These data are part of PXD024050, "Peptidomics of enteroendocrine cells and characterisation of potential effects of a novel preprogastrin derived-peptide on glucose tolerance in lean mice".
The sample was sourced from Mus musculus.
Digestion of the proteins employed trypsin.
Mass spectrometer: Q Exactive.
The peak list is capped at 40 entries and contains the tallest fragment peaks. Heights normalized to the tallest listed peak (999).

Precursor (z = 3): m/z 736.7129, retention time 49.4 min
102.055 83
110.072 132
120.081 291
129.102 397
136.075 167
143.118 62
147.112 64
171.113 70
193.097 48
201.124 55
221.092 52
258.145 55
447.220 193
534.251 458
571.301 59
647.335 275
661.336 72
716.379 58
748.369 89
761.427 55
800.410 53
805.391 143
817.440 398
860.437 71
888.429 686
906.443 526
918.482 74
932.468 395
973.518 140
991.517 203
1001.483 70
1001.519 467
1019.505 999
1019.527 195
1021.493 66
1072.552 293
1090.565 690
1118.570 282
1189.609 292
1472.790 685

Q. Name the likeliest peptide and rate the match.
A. GVRGGSFSGTLAVSDGLLSGNEK
Chance of being right: 0.99

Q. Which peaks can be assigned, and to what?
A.
ion	m/z
imm. E	102.055
imm. F	120.081
a2	129.102
int. AV-CO	143.118
y1	147.112
int. AV	171.113
int. LS	201.124
y2-H2O	258.145
y4	447.220
y5	534.251
y6	647.335
b7	661.336
b8	748.369
y8-NH3	800.410
b9	805.391
y8	817.440
b10-H2O	888.429
b10	906.443
y9	932.468
y10-H2O	1001.483
b11-H2O	1001.519
y10	1019.505
b11	1019.527
b12-H2O	1072.552
b12	1090.565
y11	1118.570

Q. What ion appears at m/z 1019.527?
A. That's b11 at m/z 1019.527, in other words the first 11 residues (GVRGGSFSGTL), charge 1+.

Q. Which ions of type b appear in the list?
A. b7, b8, b9, b10, b11 and b12.